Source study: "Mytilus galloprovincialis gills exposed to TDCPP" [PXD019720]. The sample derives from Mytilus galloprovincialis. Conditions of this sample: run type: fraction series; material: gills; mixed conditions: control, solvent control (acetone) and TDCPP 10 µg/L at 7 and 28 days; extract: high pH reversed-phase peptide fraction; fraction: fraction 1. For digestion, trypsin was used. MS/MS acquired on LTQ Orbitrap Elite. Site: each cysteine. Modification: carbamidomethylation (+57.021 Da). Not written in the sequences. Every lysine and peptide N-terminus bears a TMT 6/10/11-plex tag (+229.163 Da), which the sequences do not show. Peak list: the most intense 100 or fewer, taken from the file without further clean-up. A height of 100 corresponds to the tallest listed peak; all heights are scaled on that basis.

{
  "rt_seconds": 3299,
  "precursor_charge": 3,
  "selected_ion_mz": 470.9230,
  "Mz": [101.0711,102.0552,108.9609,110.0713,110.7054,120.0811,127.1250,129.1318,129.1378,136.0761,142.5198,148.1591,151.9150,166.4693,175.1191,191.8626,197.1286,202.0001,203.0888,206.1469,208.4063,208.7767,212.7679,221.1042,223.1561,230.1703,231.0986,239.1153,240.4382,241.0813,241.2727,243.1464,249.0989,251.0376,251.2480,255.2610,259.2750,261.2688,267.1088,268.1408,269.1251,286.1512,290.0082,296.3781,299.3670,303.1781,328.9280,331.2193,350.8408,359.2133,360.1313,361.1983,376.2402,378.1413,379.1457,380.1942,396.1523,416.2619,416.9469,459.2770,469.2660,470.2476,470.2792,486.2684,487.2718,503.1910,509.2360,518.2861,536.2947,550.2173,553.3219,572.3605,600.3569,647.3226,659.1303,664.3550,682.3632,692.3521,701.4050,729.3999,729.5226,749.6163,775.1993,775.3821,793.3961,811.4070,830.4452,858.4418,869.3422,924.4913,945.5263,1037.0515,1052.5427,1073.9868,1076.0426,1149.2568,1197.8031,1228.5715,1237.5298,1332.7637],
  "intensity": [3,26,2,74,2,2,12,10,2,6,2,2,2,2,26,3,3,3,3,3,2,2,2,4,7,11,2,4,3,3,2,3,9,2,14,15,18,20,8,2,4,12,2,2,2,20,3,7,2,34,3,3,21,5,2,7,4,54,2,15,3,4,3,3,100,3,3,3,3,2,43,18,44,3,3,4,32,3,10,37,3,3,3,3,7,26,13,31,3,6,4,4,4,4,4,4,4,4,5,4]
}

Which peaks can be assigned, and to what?
175.1191 is y1; 303.1781 is y2; 416.2619 is y3; 553.3219 is y4; 682.3632 is y5; 811.4070 is y6; 924.4913 is y7; 1052.5427 is y8; 359.2133 is b1; 487.2718 is b2; 600.3569 is b3; 729.3999 is b4; 858.4418 is b5; 286.1512 is y2-NH3; 536.2947 is y4-NH3; 664.3550 is y5-H2O; 793.3961 is y6-H2O; 469.2660 is b2-H2O; 331.2193 is a1; 459.2770 is a2; 572.3605 is a3; 701.4050 is a4; 830.4452 is a5; 239.1153 is EH-CO internal; 249.0989 is EH-H2O internal; 267.1088 is EH internal; 378.1413 is EEH-H2O internal; 380.1942 is EHI internal; 396.1523 is EEH internal; 509.2360 is LEEH internal; 101.0711 is Imm-Q; 102.0552 is Imm-E; 110.0713 is Imm-H; 230.1703 is whole tag; 127.1250 is tag reporter; 129.1318 is tag reporter; 129.1378 is tag reporter; 379.1457 is EEH-H2O internal iso1

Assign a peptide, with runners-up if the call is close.
1) EQLEEHIQR	99%

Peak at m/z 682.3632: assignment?
m/z 682.3632 represents y5, namely the last 5 residues (EHIQR), charge 1+.